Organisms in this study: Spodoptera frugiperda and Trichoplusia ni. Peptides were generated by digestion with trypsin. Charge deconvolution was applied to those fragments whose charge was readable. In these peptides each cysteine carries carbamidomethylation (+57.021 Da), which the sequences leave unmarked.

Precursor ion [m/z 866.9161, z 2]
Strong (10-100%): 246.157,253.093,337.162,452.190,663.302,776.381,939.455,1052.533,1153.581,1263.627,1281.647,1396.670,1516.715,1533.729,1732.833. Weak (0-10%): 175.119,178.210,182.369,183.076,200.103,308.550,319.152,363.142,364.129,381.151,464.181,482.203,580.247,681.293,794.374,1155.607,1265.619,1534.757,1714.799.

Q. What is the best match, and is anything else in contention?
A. {"AQHDQTIYLSNSEAR": 0.99}

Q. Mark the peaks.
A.
175.119,y1+
246.157,y2+
663.302,y6+
776.381,y7+
939.455,y8+
1052.533,y9+
1153.581,y10+
1281.647,y11+
1396.670,y12+
1533.729,y13+
200.103,b2+
337.162,b3+
452.190,b4+
580.247,b5+
681.293,b6+
794.374,b7+
1263.627,y11-H2O+
1516.715,y13-NH3+
183.076,b2-NH3+
319.152,b3-H2O+
1732.833,p+
253.093,internal HD
381.151,internal QHD
482.203,internal HDQT

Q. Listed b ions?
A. b2, b3, b4, b5, b6 and b7.

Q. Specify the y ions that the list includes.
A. y1, y2, y6, y7, y8, y9, y10, y11, y12 and y13.